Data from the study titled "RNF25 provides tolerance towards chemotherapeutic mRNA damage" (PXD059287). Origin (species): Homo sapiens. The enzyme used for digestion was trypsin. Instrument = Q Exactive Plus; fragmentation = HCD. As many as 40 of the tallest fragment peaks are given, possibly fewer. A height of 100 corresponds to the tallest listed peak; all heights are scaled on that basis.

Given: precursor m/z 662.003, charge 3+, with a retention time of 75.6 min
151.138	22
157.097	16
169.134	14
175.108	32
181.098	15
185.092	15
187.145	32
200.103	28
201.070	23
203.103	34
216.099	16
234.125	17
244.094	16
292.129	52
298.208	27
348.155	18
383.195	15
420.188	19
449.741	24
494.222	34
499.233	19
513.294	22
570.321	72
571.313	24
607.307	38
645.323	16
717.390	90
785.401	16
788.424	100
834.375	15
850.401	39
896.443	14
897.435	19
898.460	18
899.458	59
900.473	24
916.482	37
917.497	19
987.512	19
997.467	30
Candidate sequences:
  TTYQIENFAQAFGSQFK(+4.03): strong
Chemical formula: C91H126[2H]4N22O28; Monoisotopic mass: 1982.9676 Da; Backbone bonds with an ion: 12 of 16; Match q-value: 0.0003; Precursor neutral mass: 1982.987 Da; Stretches of unproven order: Y3-Q4, E6-N7, S14-Q15
Fragment annotation: y1 +K(+4.03) 151.138, y2 +F 298.208, y4 +SQ 513.294, y5 +G 570.321, y6 +F 717.390, y7 +A 788.424, y8 +Q 916.482, y9 +A 987.512, b2 +TT 203.103, b4 +YQ 494.222, b5 +I 607.307, b7 +EN 850.401, b8 +F 997.467, y8-H2O 898.460, y8-NH3 899.458, y8-H2O++ 449.741, b2-H2O 185.092, b3-H2O 348.155, a2 175.108, internal AQ 200.103, internal SQ 216.099, internal EN 244.094, internal YQ 292.129, internal FGSQ 420.188